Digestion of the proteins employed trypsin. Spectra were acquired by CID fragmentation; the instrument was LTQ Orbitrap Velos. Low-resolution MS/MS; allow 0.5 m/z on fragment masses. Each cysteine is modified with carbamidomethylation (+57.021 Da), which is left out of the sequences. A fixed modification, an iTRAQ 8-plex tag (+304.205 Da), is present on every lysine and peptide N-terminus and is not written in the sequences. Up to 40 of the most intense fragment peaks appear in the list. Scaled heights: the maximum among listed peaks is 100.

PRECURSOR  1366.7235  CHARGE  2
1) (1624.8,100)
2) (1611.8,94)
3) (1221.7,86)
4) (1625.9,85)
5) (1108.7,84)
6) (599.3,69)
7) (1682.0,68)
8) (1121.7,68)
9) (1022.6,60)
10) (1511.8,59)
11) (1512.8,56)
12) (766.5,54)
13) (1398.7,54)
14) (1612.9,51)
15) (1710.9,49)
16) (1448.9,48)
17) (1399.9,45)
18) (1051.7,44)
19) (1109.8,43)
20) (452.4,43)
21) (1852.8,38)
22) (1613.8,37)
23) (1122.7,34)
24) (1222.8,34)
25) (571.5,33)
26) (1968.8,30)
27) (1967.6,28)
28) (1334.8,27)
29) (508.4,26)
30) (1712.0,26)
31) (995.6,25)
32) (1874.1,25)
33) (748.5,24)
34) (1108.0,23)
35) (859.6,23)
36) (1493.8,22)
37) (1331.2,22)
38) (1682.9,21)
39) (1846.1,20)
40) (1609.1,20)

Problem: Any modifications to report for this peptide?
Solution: None to report.

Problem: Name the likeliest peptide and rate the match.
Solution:
1. FFPYYVYNIIGGLDEEGK [near certain]

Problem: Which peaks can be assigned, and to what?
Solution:
| m/z | ion |
|---|---|
| 452.4 | b1 |
| 508.4 | y2 |
| 571.5 | a2 |
| 599.3 | b2 |
| 748.5 | y4-H2O |
| 766.5 | y4 |
| 859.6 | b4 |
| 1022.6 | b5 |
| 1051.7 | y7 |
| 1108.7 | y8 |
| 1109.8 | y8 iso1 |
| 1121.7 | b6 |
| 1122.7 | b6 iso1 |
| 1221.7 | y9 |
| 1222.8 | y9 iso1 |
| 1334.8 | y10 |
| 1398.7 | b8 |
| 1399.9 | b8 iso1 |
| 1448.9 | y11 |
| 1493.8 | b9-H2O |
| 1511.8 | b9 |
| 1512.8 | b9 iso1 |
| 1611.8 | y12 |
| 1612.9 | y12 iso1 |
| 1624.8 | b10 |
| 1625.9 | b10 iso1 |
| 1682.0 | b11 |
| 1682.9 | b11 iso1 |
| 1710.9 | y13 |
| 1712.0 | y13 iso1 |
| 1874.1 | y14 |

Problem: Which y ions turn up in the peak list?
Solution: y2, y4, y7, y8, y9, y10, y11, y12, y13 and y14.

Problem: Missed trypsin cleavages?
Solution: No missed sites.